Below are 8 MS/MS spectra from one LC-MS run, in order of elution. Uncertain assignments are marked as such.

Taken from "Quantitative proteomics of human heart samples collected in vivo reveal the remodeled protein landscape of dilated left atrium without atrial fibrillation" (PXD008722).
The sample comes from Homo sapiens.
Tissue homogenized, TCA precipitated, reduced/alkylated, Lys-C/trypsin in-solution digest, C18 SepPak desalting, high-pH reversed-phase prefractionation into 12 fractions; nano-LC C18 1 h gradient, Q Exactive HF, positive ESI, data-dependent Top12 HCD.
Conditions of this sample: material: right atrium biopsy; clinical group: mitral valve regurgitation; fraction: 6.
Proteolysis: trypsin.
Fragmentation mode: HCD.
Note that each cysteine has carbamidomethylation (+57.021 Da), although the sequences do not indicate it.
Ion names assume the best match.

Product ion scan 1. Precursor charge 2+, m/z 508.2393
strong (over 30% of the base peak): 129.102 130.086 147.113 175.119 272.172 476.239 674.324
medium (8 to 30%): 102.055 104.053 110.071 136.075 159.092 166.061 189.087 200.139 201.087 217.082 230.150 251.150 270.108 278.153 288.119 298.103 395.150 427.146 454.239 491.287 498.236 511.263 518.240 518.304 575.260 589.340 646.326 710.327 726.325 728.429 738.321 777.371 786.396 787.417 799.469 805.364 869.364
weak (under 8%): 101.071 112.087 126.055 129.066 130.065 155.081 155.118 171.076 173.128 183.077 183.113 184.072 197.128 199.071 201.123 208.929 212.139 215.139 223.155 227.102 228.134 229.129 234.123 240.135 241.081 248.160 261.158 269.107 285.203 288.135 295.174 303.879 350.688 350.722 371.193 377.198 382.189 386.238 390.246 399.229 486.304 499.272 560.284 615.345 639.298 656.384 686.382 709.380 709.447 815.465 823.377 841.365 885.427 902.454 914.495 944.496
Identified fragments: 147.11 -> y1, 278.15 -> y2, 498.24 -> y4, 518.24 -> b4, 575.26 -> b5, 288.14 -> b5++, 738.32 -> b6, 869.36 -> b7, 129.10 -> y1-H2O, 130.09 -> y1-NH3, 841.37 -> y7-H2O, 454.24 -> b4-CH4SO, 511.26 -> b5-CH4SO, 674.32 -> b6-CH4SO, 805.36 -> b7-CH4SO, 710.33 -> a6, 476.24 -> precursor-CH4SO++, 104.05 -> immonium M, 112.09 -> immonium R-NH3, 136.08 -> immonium Y
Best match: RM[+15.9949]VDGYMK
Reliability: 90%
Elemental formula: C42H70N12O13S2
Precursor mass error: +1.4 ppm
Bond coverage: 4 of 7
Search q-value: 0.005
Order not fixed by the main ion series: R1-D4

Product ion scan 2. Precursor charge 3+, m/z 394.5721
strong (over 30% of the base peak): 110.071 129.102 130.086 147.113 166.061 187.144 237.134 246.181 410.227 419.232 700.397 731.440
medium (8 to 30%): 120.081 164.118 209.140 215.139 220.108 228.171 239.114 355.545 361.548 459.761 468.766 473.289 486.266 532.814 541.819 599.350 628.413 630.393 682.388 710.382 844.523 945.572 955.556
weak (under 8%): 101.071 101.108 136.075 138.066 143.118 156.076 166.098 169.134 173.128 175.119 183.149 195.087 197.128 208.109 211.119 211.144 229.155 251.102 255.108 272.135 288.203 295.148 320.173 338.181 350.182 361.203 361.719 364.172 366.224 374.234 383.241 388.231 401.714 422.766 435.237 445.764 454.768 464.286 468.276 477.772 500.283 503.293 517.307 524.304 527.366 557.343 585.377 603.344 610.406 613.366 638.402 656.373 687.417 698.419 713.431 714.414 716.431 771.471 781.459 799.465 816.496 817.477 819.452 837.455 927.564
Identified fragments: 147.11 -> y1, 246.18 -> y2, 517.31 -> y4, 630.39 -> y5, 731.44 -> y6, 366.22 -> y6++, 844.52 -> y7, 422.77 -> y7++, 945.57 -> y8, 473.29 -> y8++, 541.82 -> y9++, 361.55 -> y9+++, 237.13 -> b2, 338.18 -> b3, 468.77 -> b8++, 129.10 -> y1-H2O, 130.09 -> y1-NH3, 228.17 -> y2-H2O, 229.16 -> y2-NH3, 500.28 -> y4-NH3, 613.37 -> y5-NH3, 713.43 -> y6-H2O, 714.41 -> y6-NH3, 927.56 -> y8-H2O, 464.29 -> y8-H2O++, 532.81 -> y9-H2O++, 320.17 -> b3-H2O, 459.76 -> b8-H2O++, 209.14 -> a2, 187.14 -> TL-CO internal, 197.13 -> TL-H2O internal, 211.12 -> HT-CO internal, 215.14 -> TL internal, 239.11 -> HT internal, 272.14 -> RD internal, 486.27 -> TLRD internal, 101.11 -> immonium K, 110.07 -> immonium H
Best match: VHTLTLRDVK
Reliability: 99%
Elemental formula: C52H92N16O15
Precursor mass error: +1.4 ppm
Bond coverage: 8 of 9
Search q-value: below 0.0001
Order not fixed by the main ion series: R7-D8

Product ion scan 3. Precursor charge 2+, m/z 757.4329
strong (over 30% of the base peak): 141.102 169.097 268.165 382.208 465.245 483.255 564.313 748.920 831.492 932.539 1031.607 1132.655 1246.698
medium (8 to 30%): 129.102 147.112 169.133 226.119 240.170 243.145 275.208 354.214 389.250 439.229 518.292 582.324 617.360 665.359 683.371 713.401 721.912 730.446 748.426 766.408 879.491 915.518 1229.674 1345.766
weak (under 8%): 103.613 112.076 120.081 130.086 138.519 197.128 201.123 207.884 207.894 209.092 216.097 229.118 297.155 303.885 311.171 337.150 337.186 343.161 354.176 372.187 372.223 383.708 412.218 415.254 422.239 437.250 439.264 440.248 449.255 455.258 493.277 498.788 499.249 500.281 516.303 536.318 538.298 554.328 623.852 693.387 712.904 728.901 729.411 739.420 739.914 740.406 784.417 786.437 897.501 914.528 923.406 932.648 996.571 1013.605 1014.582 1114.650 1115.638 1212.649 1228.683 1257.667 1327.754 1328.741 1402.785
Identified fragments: 389.25 -> y3, 518.29 -> y4, 831.49 -> y7, 932.54 -> y8, 582.32 -> b5, 683.37 -> b6, 996.57 -> b9, 498.79 -> b9++, 372.22 -> y3-NH3, 500.28 -> y4-H2O, 914.53 -> y8-H2O, 915.52 -> y8-NH3, 564.31 -> b5-H2O, 665.36 -> b6-H2O, 216.10 -> a2, 554.33 -> a5, 748.43 -> precursor-H2O++, 748.92 -> precursor-NH3++, 415.25 -> TSLL internal
Best match: ENPLKTSLLEITR
Reliability: 65%
Close rivals: ENPLKTSLELITR (prob. 5%)
These differ by one swap of neighbours.

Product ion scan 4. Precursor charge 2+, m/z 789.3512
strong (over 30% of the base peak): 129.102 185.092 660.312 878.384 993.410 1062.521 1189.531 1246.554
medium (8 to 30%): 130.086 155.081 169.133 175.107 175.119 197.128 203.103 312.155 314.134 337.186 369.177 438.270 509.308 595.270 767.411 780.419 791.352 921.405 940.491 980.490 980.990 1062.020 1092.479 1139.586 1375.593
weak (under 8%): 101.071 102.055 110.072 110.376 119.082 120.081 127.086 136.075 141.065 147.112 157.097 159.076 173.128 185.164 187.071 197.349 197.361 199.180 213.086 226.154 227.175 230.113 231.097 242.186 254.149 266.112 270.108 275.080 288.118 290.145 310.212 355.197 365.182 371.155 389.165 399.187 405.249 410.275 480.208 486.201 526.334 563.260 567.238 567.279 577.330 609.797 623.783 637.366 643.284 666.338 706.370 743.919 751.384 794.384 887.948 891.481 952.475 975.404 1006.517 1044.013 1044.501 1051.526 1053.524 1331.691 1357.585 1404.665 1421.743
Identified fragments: 175.12 -> y1, 290.15 -> y2, 563.26 -> y4, 660.31 -> y5, 791.35 -> y6, 878.38 -> y7, 993.41 -> y8, 1092.48 -> y9, 1189.53 -> y10, 595.27 -> y10++, 1246.55 -> y11, 623.78 -> y11++, 1375.59 -> y12, 203.10 -> b2, 389.17 -> b4, 643.28 -> y5-NH3, 975.40 -> y8-H2O, 1357.59 -> y12-H2O, 185.09 -> b2-H2O, 314.13 -> b3-H2O, 371.16 -> b4-H2O, 567.28 -> b6-H2O, 175.11 -> a2, 127.09 -> GP-CO internal, 155.08 -> GP internal, 159.08 -> EG-CO internal, 169.13 -> PV-CO internal, 187.07 -> EG internal, 197.13 -> PV internal, 213.09 -> TE-H2O internal, 231.10 -> TE internal, 254.15 -> GPV internal, 270.11 -> TEG-H2O internal, 288.12 -> TEG internal, 312.16 -> PVD internal, 369.18 -> GPVD internal, 399.19 -> PVDS internal, 486.20 -> PCLD internal, 102.06 -> immonium E
Best match: TTEGPVDSMPCLDR
Reliability: 99%
Elemental formula: C63H104N18O25S2
Precursor mass error: +1.1 ppm
Bond coverage: 11 of 13
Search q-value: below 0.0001
Order not fixed by the main ion series: C11-L12

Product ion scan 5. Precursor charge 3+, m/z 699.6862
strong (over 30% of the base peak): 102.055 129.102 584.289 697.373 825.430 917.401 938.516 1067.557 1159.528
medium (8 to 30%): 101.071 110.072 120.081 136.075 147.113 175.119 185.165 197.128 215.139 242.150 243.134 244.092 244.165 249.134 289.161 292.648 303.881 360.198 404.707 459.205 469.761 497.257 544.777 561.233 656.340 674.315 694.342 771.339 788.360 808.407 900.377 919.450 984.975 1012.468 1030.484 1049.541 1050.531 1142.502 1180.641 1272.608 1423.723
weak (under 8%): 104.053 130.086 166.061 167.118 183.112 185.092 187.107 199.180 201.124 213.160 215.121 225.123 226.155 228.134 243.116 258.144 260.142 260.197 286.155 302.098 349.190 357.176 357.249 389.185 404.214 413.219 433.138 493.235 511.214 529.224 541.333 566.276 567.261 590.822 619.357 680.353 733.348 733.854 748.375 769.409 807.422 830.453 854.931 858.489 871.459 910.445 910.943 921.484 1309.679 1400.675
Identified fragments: 175.12 -> y1, 289.16 -> y2, 360.20 -> y3, 497.26 -> y4, 249.13 -> y4++, 584.29 -> y5, 292.65 -> y5++, 697.37 -> y6, 349.19 -> y6++, 825.43 -> y7, 413.22 -> y7++, 938.52 -> y8, 469.76 -> y8++, 1067.56 -> y9, 1180.64 -> y10, 590.82 -> y10++, 1309.68 -> y11, 1423.72 -> y12, 854.93 -> y15++, 919.45 -> y16++, 984.98 -> y17++, 260.14 -> b2, 389.19 -> b3, 561.23 -> b5, 674.32 -> b6, 788.36 -> b7, 917.40 -> b8, 459.21 -> b8++, 1030.48 -> b9, 1159.53 -> b10, 1272.61 -> b11, 1400.68 -> b12, 566.28 -> y5-H2O, 567.26 -> y5-NH3, 680.35 -> y6-NH3, 807.42 -> y7-H2O, 808.41 -> y7-NH3, 404.21 -> y7-H2O++, 404.71 -> y7-NH3++, 921.48 -> y8-NH3, 1049.54 -> y9-H2O, 1050.53 -> y9-NH3, 910.45 -> y16-H2O++, 910.94 -> y16-NH3++, 243.12 -> b2-NH3, 771.34 -> b7-NH3, 900.38 -> b8-NH3, 1012.47 -> b9-H2O, 1142.50 -> b10-NH3, 748.38 -> b13-H2O++, 183.11 -> LS-H2O internal, 201.12 -> LS internal, 215.14 -> EI-CO internal, 225.12 -> EI-H2O internal, 228.13 -> LN internal, 242.15 -> IQ internal, 243.13 -> EI internal, 244.09 -> NE internal, 302.10 -> EGD internal, 357.18 -> LNE internal, 433.14 -> MEGD internal, 101.07 -> immonium Q, 102.06 -> immonium E, 104.05 -> immonium M, 110.07 -> immonium H
Best match: KMEGDLNEIEIQLSHANR
Reliability: 99%
Elemental formula: C87H145N27O31S
Precursor mass error: +2.2 ppm
Bond coverage: 16 of 17
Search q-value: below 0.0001
Order not fixed by the main ion series: G4-D5

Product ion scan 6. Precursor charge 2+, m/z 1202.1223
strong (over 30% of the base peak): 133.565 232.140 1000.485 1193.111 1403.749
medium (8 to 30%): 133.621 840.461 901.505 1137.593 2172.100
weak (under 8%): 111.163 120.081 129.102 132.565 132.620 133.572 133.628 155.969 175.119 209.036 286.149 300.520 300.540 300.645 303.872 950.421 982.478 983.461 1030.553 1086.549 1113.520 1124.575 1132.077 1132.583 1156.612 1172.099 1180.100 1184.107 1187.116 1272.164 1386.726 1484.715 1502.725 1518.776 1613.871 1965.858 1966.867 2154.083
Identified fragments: 175.12 -> y1, 232.14 -> y2, 901.51 -> y9, 1030.55 -> y10, 1403.75 -> y14, 1518.78 -> y15, 1137.59 -> y21++, 286.15 -> b2, 1000.49 -> b8, 1502.73 -> b13, 2172.10 -> b20, 1086.55 -> b20++, 1386.73 -> y14-NH3, 982.48 -> b8-H2O, 983.46 -> b8-NH3, 1484.72 -> b13-H2O, 2154.08 -> b20-H2O, 1193.11 -> precursor-H2O++
Best match: ERVCNLIDSGTKEGASILLDGR
Reliability: 90%
Elemental formula: C99H171N31O36S
Precursor mass error: +3.2 ppm
Bond coverage: 8 of 21
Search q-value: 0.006
Order not fixed by the main ion series: V3-I7, S9-K12, G14-D20

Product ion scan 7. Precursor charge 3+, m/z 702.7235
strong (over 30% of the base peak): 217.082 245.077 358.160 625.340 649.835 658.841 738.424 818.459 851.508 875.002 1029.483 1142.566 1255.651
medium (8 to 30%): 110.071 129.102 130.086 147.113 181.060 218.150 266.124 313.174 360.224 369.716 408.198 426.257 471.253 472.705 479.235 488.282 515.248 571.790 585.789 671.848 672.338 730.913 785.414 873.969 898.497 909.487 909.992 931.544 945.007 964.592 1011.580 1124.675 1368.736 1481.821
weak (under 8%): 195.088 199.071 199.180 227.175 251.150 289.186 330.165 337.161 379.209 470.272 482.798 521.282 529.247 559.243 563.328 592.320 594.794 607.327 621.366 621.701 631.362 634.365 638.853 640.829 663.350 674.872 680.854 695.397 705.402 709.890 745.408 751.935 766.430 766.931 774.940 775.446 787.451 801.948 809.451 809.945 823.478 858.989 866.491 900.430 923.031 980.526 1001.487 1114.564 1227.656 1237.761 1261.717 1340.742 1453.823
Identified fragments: 147.11 -> y1, 218.15 -> y2, 289.19 -> y3, 360.22 -> y4, 488.28 -> y5, 625.34 -> y6, 313.17 -> y6++, 738.42 -> y7, 369.72 -> y7++, 851.51 -> y8, 426.26 -> y8++, 964.59 -> y9, 482.80 -> y9++, 774.94 -> y14++, 818.46 -> y15++, 875.00 -> y16++, 931.54 -> y17++, 621.37 -> y17+++, 245.08 -> b2, 358.16 -> b3, 785.41 -> b7, 1029.48 -> b9, 515.25 -> b9++, 1142.57 -> b10, 571.79 -> b10++, 1255.65 -> b11, 1368.74 -> b12, 1481.82 -> b13, 809.95 -> b14++, 873.97 -> b15++, 909.49 -> b16++, 945.01 -> b17++, 980.53 -> b18++, 129.10 -> y1-H2O, 130.09 -> y1-NH3, 730.91 -> y13-NH3++, 766.43 -> y14-NH3++, 809.45 -> y15-H2O++, 866.49 -> y16-NH3++, 923.03 -> y17-NH3++, 217.08 -> a2, 330.17 -> a3, 1001.49 -> a9, 1114.56 -> a10, 1227.66 -> a11, 1340.74 -> a12, 1453.82 -> a13, 199.18 -> LL-CO internal, 227.18 -> LL internal, 251.15 -> LH internal, 266.12 -> HQ internal, 337.16 -> HQA internal, 379.21 -> LHQ internal, 408.20 -> HQAA internal, 110.07 -> immonium H, 621.70 -> y17+++ M+1, 766.93 -> y14-NH3++ M+1, 775.45 -> y14++ M+1, 909.99 -> b16++ M+1
Best match: DELLSARDEILLLHQAAAK
Reliability: 99%
Elemental formula: C92H156N26O30
Precursor mass error: +0.3 ppm
Bond coverage: 15 of 18
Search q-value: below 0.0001
Order not fixed by the main ion series: D1-E2, A6-R7, D8-E9

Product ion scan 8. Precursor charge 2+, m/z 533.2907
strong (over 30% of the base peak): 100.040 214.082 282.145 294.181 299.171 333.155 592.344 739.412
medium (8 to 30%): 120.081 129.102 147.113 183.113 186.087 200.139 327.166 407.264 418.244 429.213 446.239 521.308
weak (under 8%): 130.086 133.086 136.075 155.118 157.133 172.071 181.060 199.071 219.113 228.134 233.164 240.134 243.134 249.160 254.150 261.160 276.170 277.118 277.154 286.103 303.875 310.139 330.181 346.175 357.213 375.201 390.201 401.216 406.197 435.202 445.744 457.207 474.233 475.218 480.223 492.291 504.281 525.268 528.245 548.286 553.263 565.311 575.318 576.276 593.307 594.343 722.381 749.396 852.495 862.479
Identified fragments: 147.11 -> y1, 294.18 -> y2, 407.26 -> y3, 521.31 -> y4, 261.16 -> y4++, 592.34 -> y5, 739.41 -> y6, 852.50 -> y7, 100.04 -> b1, 214.08 -> b2, 327.17 -> b3, 474.23 -> b4, 129.10 -> y1-H2O, 130.09 -> y1-NH3, 276.17 -> y2-H2O, 277.15 -> y2-NH3, 504.28 -> y4-NH3, 575.32 -> y5-NH3, 722.38 -> y6-NH3, 310.14 -> b3-NH3, 457.21 -> b4-NH3, 528.25 -> b5-NH3, 186.09 -> a2, 299.17 -> a3, 446.24 -> a4, 200.14 -> NI-CO internal, 219.11 -> FA internal, 228.13 -> NI internal, 333.16 -> FAN internal, 375.20 -> NIF internal, 120.08 -> immonium F
Best match: [+42.0106]-GNIFANLFK
Reliability: 99%
Elemental formula: C51H76N12O13
Precursor mass error: +1.3 ppm
Bond coverage: 8 of 8
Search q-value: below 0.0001
Order not fixed by the main ion series: none